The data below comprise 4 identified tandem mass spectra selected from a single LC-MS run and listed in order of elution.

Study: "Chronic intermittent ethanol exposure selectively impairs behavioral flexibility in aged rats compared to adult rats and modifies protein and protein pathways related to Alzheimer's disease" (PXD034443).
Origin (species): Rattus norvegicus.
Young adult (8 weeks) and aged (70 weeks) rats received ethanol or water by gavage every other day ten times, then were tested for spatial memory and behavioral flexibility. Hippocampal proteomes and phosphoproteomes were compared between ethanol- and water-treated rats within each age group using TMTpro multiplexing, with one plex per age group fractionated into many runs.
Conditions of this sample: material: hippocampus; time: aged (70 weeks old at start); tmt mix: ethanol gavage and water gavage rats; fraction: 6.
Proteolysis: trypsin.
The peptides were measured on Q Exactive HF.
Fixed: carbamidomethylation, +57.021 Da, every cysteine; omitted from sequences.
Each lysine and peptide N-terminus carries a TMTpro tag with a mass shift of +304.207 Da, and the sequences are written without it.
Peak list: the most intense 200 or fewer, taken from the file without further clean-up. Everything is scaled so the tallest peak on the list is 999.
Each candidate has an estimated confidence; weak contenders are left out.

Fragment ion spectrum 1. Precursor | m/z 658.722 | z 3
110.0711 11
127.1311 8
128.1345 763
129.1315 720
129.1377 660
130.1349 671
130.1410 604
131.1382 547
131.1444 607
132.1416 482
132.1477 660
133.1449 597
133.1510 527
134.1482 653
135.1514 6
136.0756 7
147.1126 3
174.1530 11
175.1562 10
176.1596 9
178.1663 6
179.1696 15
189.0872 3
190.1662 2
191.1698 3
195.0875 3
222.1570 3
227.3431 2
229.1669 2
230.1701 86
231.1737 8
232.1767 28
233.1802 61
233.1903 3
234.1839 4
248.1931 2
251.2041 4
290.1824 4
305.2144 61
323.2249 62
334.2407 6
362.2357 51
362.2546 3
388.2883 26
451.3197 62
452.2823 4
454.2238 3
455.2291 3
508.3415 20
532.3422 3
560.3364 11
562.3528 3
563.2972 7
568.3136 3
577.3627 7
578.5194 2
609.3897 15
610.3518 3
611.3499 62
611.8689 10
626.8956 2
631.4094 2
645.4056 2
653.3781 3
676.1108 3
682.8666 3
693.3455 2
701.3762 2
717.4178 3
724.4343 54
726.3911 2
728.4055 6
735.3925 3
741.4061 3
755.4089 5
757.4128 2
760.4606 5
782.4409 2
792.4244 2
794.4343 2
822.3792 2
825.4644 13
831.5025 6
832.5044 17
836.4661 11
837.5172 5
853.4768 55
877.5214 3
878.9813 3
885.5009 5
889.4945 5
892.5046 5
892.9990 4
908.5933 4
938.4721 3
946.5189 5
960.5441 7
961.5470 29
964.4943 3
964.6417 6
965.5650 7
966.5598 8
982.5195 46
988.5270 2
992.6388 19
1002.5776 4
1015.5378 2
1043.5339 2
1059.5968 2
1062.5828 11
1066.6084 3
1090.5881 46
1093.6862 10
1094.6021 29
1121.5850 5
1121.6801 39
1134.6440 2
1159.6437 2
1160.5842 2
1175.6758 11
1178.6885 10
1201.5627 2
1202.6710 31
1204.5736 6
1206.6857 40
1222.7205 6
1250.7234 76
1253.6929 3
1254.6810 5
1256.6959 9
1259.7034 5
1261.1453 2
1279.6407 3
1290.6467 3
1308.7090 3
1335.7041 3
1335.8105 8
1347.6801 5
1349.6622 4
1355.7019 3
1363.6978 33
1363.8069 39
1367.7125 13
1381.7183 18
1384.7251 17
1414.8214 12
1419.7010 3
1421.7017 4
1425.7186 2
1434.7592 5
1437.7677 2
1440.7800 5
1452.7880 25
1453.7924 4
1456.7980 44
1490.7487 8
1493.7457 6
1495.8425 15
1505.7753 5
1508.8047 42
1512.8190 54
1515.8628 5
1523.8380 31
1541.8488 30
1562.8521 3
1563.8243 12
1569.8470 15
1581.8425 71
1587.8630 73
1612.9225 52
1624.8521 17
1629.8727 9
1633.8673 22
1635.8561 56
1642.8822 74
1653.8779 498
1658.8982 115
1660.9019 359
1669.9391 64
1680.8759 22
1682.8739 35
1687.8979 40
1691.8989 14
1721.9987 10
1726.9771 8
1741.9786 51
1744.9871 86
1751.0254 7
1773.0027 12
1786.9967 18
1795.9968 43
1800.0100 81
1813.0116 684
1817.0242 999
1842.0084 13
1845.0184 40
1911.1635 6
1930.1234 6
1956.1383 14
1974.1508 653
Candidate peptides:
- GPTKEELCK - 0.90
Share of listed intensity explained: 65%; Precursor neutral mass: 1973.144 Da; Order not fixed by the main ion series: none
Annotation: 127.1311 -> reporter, 128.1345 -> reporter, 129.1315 -> reporter, 129.1377 -> reporter, 130.1349 -> reporter, 130.1410 -> reporter, 131.1382 -> reporter, 131.1444 -> reporter, 132.1416 -> reporter, 132.1477 -> reporter, 133.1449 -> reporter, 133.1510 -> reporter, 134.1482 -> reporter, 135.1514 -> reporter, 305.2144 -> cleaved tag, 334.2407 -> a1, 362.2357 -> b1, 451.3197 -> y1, 532.3422 -> a3, 560.3364 -> b3, 611.3499 -> y2, 724.4343 -> y3, 853.4768 -> y4, 964.6417 -> a4, 982.5195 -> y5, 992.6388 -> b4, 1093.6862 -> a5, 1121.6801 -> b5, 1222.7205 -> a6, 1250.7234 -> b6, 1335.8105 -> a7, 1363.8069 -> b7, 1414.8214 -> y6, 1495.8425 -> a8, 1515.8628 -> y7, 1523.8380 -> b8, 1612.9225 -> y8, 1974.1508 -> precursor

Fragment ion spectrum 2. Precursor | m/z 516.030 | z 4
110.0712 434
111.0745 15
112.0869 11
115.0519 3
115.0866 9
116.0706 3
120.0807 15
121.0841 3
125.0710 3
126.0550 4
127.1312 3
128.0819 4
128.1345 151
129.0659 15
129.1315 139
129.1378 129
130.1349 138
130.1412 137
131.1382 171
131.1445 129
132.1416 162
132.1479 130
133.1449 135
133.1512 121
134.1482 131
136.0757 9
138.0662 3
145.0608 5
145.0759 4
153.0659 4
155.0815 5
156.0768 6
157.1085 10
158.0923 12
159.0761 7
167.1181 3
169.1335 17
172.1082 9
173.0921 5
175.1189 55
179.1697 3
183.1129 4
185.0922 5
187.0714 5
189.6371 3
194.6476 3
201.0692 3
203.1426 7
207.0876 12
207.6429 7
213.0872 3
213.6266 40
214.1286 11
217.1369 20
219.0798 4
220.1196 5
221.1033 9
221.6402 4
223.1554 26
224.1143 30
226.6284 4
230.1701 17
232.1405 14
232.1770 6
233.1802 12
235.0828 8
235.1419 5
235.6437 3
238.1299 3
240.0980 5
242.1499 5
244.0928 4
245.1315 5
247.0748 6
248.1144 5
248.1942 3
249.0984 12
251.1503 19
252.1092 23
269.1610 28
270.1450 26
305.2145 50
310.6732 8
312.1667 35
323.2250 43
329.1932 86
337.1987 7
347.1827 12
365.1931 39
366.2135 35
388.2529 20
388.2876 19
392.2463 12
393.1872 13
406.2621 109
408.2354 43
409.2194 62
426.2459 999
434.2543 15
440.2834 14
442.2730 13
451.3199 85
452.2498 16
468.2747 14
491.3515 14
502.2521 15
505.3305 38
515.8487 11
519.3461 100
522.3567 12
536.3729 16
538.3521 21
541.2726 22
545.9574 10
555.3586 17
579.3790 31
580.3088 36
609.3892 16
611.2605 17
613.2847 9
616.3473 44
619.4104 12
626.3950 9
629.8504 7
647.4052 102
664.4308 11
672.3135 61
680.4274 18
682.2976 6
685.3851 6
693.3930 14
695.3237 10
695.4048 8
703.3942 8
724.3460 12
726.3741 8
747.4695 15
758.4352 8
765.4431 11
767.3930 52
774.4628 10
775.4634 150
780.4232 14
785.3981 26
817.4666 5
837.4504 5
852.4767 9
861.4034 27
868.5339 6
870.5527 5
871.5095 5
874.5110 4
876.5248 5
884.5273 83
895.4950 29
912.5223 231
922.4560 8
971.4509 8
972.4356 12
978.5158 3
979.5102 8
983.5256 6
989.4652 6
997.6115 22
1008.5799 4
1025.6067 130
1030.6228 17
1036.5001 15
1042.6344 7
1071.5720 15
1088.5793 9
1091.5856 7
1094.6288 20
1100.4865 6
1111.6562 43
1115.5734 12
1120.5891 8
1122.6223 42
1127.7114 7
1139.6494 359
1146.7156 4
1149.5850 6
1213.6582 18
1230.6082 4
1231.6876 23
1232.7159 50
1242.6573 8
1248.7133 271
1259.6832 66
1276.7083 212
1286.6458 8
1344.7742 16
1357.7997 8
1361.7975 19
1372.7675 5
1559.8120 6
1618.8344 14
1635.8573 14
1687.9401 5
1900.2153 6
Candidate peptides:
- TLQQHINHIMDPPGR - 0.99
Share of listed intensity explained: 80%; Precursor neutral mass: 2060.091 Da; Order not fixed by the main ion series: none
Annotation: 110.0712 -> imm H, 111.0745 -> imm H M+1, 112.0869 -> imm R-NH3, 127.1312 -> reporter, 128.1345 -> reporter, 129.1315 -> reporter, 129.1378 -> reporter, 130.1349 -> reporter, 130.1412 -> reporter, 131.1382 -> reporter, 131.1445 -> reporter, 132.1416 -> reporter, 132.1479 -> reporter, 133.1449 -> reporter, 133.1512 -> reporter, 134.1482 -> reporter, 155.0815 -> int(PG), 157.1085 -> y1-H2O, 158.0923 -> y1-NH3, 175.1189 -> y1, 185.0922 -> int(DP-CO), 213.0872 -> int(DP), 213.6266 -> y4^2, 214.1286 -> y2-H2O, 217.1369 -> int(IM-CO), 219.0798 -> int(MD-CO), 223.1554 -> int(HI-CO), 224.1143 -> int(NH-CO), 232.1405 -> y2, 242.1499 -> int(LQ), 245.1315 -> int(IM), 247.0748 -> int(MD), 251.1503 -> int(HI), 252.1092 -> int(NH), 305.2145 -> cleaved tag, 312.1667 -> y3-NH3, 329.1932 -> y3, 365.1931 -> int(HIN), 406.2621 -> b1, 408.2354 -> y4-H2O, 409.2194 -> y4-NH3, 426.2459 -> y4, 491.3515 -> a2, 502.2521 -> int(HINH), 519.3461 -> b2, 541.2726 -> y5, 545.9574 -> b11^3, 619.4104 -> a3, 629.8504 -> b8-H2O^2, 647.4052 -> b3, 672.3135 -> y6, 695.4048 -> b9^2, 747.4695 -> a4, 758.4352 -> b4-NH3, 767.3930 -> y7-H2O, 775.4634 -> b4, 785.3981 -> y7, 884.5273 -> a5, 895.4950 -> b5-NH3, 912.5223 -> b5, 922.4560 -> y8, 997.6115 -> a6, 1008.5799 -> b6-NH3, 1025.6067 -> b6, 1036.5001 -> y9, 1111.6562 -> a7, 1122.6223 -> b7-NH3, 1139.6494 -> b7, 1149.5850 -> y10, 1248.7133 -> a8, 1259.6832 -> b8-NH3, 1276.7083 -> b8, 1286.6458 -> y11, 1372.7675 -> b9-NH3, 1618.8344 -> b11-NH3, 1635.8573 -> b11

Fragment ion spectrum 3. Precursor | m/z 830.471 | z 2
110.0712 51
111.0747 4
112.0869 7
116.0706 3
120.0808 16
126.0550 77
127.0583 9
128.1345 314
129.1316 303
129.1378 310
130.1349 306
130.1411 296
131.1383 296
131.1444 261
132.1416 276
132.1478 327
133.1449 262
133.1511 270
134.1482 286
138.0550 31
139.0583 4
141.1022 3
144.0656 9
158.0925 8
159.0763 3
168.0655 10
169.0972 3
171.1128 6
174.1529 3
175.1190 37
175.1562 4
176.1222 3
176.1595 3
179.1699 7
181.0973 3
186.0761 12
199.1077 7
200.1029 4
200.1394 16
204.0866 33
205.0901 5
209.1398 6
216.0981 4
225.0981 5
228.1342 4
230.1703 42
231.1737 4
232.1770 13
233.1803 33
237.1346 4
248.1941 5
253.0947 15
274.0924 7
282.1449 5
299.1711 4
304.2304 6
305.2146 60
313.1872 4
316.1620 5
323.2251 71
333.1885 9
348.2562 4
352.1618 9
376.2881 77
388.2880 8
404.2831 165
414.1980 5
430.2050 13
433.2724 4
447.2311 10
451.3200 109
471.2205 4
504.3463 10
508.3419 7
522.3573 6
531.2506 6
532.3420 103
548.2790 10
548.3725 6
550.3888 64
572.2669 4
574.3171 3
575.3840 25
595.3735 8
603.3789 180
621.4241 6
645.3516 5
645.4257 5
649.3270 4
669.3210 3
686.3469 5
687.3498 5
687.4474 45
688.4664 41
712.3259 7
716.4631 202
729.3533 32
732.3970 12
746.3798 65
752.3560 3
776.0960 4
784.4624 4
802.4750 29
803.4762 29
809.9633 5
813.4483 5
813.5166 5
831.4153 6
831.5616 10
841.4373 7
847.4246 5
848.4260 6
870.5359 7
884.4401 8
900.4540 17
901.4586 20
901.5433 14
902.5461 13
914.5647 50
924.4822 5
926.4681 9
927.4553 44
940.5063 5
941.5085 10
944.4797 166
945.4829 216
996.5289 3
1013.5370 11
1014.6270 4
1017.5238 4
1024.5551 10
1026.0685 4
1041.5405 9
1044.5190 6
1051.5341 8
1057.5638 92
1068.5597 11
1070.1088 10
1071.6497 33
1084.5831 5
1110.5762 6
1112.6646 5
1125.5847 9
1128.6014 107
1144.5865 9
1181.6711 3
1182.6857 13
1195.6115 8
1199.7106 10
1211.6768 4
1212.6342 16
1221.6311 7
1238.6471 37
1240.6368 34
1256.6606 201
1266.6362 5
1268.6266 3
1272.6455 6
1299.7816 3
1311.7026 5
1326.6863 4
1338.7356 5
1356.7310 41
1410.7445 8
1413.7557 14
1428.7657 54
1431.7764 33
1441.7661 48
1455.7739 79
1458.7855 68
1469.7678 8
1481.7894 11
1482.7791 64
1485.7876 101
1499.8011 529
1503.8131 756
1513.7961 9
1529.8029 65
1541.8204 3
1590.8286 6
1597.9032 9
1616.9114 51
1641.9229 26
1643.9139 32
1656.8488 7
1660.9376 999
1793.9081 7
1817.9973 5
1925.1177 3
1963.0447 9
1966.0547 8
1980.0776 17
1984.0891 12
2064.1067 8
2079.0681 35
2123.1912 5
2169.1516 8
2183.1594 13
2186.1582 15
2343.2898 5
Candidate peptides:
- VQALPTPTTNGTR - 0.99
Share of listed intensity explained: 53%; Precursor neutral mass: 1658.927 Da; Order not fixed by the main ion series: G11-T12
Annotation: 112.0869 -> imm R-NH3, 128.1345 -> reporter, 129.1316 -> reporter, 129.1378 -> reporter, 130.1349 -> reporter, 130.1411 -> reporter, 131.1383 -> reporter, 131.1444 -> reporter, 132.1416 -> reporter, 132.1478 -> reporter, 133.1449 -> reporter, 133.1511 -> reporter, 134.1482 -> reporter, 158.0925 -> y1-NH3, 175.1190 -> y1, 176.1222 -> y1 M+1, 305.2146 -> cleaved tag, 313.1872 -> int(QAL), 316.1620 -> y3-NH3, 333.1885 -> y3, 376.2881 -> a1, 404.2831 -> b1, 414.1980 -> int(PTTN), 430.2050 -> y4-NH3, 447.2311 -> y4, 471.2205 -> int(PTTNG), 504.3463 -> a2, 531.2506 -> y5-NH3, 532.3420 -> b2, 548.2790 -> y5, 572.2669 -> int(PTTNGT), 575.3840 -> a3, 603.3789 -> b3, 649.3270 -> y6, 688.4664 -> a4, 716.4631 -> b4, 729.3533 -> y7-NH3, 746.3798 -> y7, 813.5166 -> b5, 847.4246 -> y8, 914.5647 -> b6, 926.4681 -> y9-H2O, 927.4553 -> y9-NH3, 944.4797 -> y9, 1057.5638 -> y10, 1112.6646 -> b8, 1128.6014 -> y11, 1238.6471 -> y12-H2O, 1256.6606 -> y12

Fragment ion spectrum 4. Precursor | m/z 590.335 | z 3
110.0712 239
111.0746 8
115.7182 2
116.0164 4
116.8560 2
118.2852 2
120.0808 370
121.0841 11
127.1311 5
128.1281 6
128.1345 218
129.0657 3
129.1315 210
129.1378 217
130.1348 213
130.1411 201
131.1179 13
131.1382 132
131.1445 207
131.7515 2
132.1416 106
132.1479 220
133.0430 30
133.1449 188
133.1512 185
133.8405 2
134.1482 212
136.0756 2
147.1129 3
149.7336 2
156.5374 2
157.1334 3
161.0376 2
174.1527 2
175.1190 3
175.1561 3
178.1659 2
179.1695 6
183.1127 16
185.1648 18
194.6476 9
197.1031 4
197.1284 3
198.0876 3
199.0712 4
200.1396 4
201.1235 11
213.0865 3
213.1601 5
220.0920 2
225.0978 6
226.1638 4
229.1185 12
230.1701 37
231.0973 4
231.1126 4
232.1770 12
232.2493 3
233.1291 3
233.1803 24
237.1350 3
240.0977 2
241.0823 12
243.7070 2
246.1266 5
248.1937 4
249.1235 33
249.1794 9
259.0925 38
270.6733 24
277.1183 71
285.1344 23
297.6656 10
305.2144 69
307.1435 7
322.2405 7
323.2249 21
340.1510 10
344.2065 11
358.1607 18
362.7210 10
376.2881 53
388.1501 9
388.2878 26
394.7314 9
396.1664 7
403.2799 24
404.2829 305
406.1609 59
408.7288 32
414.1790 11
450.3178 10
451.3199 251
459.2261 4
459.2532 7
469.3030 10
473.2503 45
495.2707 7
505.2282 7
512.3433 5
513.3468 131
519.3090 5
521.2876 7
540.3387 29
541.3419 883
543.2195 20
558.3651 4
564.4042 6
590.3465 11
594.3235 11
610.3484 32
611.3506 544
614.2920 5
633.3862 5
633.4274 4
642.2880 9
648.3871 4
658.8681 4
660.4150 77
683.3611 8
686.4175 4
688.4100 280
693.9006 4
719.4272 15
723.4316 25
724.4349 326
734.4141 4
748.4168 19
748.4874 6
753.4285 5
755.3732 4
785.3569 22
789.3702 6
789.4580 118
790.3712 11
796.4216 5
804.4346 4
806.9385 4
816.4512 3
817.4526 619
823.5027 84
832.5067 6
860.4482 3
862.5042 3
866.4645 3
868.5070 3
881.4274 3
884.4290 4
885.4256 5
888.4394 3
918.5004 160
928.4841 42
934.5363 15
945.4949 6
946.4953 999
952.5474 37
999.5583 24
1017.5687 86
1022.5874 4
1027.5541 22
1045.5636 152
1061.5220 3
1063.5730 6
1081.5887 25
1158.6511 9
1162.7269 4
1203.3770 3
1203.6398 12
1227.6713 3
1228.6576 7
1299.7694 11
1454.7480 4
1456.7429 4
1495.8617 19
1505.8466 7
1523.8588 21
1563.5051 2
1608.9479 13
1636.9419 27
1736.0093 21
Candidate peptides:
- VHFEEVLCK - 0.99
Share of listed intensity explained: 90%; Precursor neutral mass: 1767.983 Da; Order not fixed by the main ion series: none
Annotation: 110.0712 -> imm H, 111.0746 -> imm H M+1, 120.0808 -> imm F, 121.0841 -> imm F M+1, 127.1311 -> reporter, 128.1281 -> reporter, 128.1345 -> reporter, 129.1315 -> reporter, 129.1378 -> reporter, 130.1348 -> reporter, 130.1411 -> reporter, 131.1382 -> reporter, 131.1445 -> reporter, 132.1416 -> reporter, 132.1479 -> reporter, 133.0430 -> imm C(cam), 133.1449 -> reporter, 133.1512 -> reporter, 134.1482 -> reporter, 185.1648 -> int(VL-CO), 201.1235 -> int(EV-CO), 213.1601 -> int(VL), 226.1638 -> y1^2, 229.1185 -> int(EV), 231.0973 -> int(EE-CO), 241.0823 -> int(EE-H2O), 249.1235 -> int(FE-CO), 259.0925 -> int(EE), 277.1183 -> int(FE), 285.1344 -> int(HF), 297.6656 -> y2-NH3^2, 305.2144 -> cleaved tag, 340.1510 -> int(EEV-H2O), 358.1607 -> int(EEV), 362.7210 -> y3^2, 376.2881 -> a1, 388.1501 -> int(FEE-H2O), 396.1664 -> int(HFE-H2O), 404.2829 -> b1, 406.1609 -> int(FEE), 414.1790 -> int(HFE), 451.3199 -> y1, 505.2282 -> int(FEEV), 513.3468 -> a2, 541.3419 -> b2, 543.2195 -> int(HFEE), 594.3235 -> y2-NH3, 611.3506 -> y2, 660.4150 -> a3, 683.3611 -> y8^2, 688.4100 -> b3, 724.4349 -> y3, 789.4580 -> a4, 817.4526 -> b4, 823.5027 -> y4, 918.5004 -> a5, 928.4841 -> b5-H2O, 934.5363 -> y5-H2O, 946.4953 -> b5, 952.5474 -> y5, 1017.5687 -> a6, 1027.5541 -> b6-H2O, 1045.5636 -> b6, 1063.5730 -> y6-H2O, 1081.5887 -> y6, 1158.6511 -> b7, 1228.6576 -> y7